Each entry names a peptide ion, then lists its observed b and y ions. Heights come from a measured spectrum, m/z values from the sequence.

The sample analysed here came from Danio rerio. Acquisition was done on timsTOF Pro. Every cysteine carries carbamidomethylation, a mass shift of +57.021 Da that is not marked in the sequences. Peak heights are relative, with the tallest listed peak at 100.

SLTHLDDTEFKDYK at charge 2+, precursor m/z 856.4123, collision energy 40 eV
302.171 : 41.2 b3,
310.176 : 68.6 y2,
425.203 : 39.2 y3,
439.230 : 68.6 b4,
552.314 : 100.0 b5,
553.298 : 56.9 y4,
667.341 : 63.7 b6,
700.366 : 61.8 y5,
782.368 : 8.8 b7,
829.409 : 21.6 y6,
883.416 : 32.3 b8,
930.457 : 52.0 y7,
1012.458 : 18.6 b9,
1045.484 : 31.4 y8,
1159.527 : 42.2 b10,
1160.511 : 25.5 y9,
1273.595 : 18.6 y10,
1287.622 : 41.2 b11,
1402.649 : 33.3 b12,
1410.654 : 8.8 y11

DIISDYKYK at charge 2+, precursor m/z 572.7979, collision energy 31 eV
229.118 : 39.8 b2,
310.176 : 47.2 y2,
342.202 : 46.3 b3,
429.234 : 28.7 b4,
438.271 : 40.7 y3,
544.261 : 32.4 b5,
601.334 : 37.0 y4,
716.361 : 37.0 y5,
803.393 : 32.4 y6,
916.477 : 100.0 y7,
998.483 : 22.2 b8

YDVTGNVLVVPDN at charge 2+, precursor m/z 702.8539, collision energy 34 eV
248.088 : 24.9 y2,
279.098 : 22.1 b2,
345.140 : 100.0 y3,
378.166 : 3.5 b3,
444.209 : 55.0 y4,
479.214 : 28.0 b4,
536.235 : 24.2 b5,
543.277 : 17.3 y5,
650.278 : 14.9 b6,
656.361 : 4.5 y6,
749.346 : 27.0 b7,
755.430 : 8.0 y7,
862.430 : 15.6 b8,
961.499 : 12.8 b9,
1027.542 : 8.3 y10,
1060.567 : 14.9 b10,
1157.620 : 14.2 b11

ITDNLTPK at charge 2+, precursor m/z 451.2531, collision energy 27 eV
244.166 : 56.2 y2,
345.213 : 50.0 y3,
444.209 : 43.8 b4,
458.297 : 38.6 y4,
557.293 : 29.8 b5,
572.340 : 29.0 y5,
658.341 : 29.0 b6,
687.367 : 100.0 y6,
788.415 : 48.2 y7

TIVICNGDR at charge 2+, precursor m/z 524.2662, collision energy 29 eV
215.139 : 31.1 b2,
314.207 : 38.4 b3,
347.167 : 14.6 y3,
427.292 : 41.5 b4,
461.210 : 27.4 y4,
621.241 : 39.0 y5,
734.325 : 48.2 y6,
833.393 : 100.0 y7,
946.477 : 16.5 y8

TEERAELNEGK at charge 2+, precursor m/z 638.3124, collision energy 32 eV
204.134 : 56.6 y2,
333.177 : 58.5 y3,
360.140 : 26.4 b3,
447.220 : 100.0 y4,
516.241 : 49.0 b4,
560.304 : 48.1 y5,
587.278 : 89.6 b5,
689.346 : 25.5 y6,
716.321 : 52.8 b6,
760.384 : 13.2 y7,
829.405 : 48.1 b7,
916.485 : 9.4 y8,
943.448 : 45.3 b8,
1045.527 : 17.0 y9,
1072.491 : 17.0 b9,
1129.512 : 19.8 b10

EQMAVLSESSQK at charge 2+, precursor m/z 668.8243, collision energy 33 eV
258.108 : 57.8 b2,
389.149 : 82.2 b3,
449.235 : 46.7 y4,
460.186 : 46.7 b4,
578.278 : 57.8 y5,
665.310 : 44.4 y6,
672.339 : 51.1 b6,
778.394 : 22.2 y7,
877.463 : 53.3 y8,
948.500 : 100.0 y9,
1062.477 : 26.7 b10,
1079.540 : 71.1 y10